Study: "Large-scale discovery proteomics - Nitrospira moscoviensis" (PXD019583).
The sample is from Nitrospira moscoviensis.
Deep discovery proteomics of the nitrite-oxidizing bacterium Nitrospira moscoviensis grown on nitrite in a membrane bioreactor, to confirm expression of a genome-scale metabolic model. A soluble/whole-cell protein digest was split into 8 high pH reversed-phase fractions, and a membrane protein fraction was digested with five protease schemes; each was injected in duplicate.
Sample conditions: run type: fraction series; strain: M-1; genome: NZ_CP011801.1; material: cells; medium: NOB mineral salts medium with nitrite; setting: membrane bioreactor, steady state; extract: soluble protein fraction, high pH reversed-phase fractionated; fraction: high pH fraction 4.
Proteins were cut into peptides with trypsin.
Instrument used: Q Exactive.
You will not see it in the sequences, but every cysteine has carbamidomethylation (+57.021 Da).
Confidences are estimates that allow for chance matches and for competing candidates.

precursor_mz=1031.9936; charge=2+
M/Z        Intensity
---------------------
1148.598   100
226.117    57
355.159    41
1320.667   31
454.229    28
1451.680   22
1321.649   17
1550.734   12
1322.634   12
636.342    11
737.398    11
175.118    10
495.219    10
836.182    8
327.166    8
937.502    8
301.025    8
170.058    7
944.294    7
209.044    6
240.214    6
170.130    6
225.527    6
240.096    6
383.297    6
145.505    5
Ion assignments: y1 175.118; y5 636.342; y6 737.398; y8 937.502; y10 1148.598; y12 1320.667; y13 1451.680; y14 1550.734; b5-H2O 495.219; internal PQ 226.117; internal TPQ 327.166; internal PQE 355.159; internal PQEV 454.229
Best hit: GTPQEVMGDPNSLTGQYLR
Probability correct: 0.90
PTMs: none
Theoretical neutral mass: 2061.9790 Da
Mass error: -3.1 ppm
Matched intensity: 78%
Backbone bonds with an ion: 8 of 18
Organism: Nitrospira moscoviensis
Order not shown by the fragments: G1-E5, G8-D9, P10-N11, S12-L13, G15-L18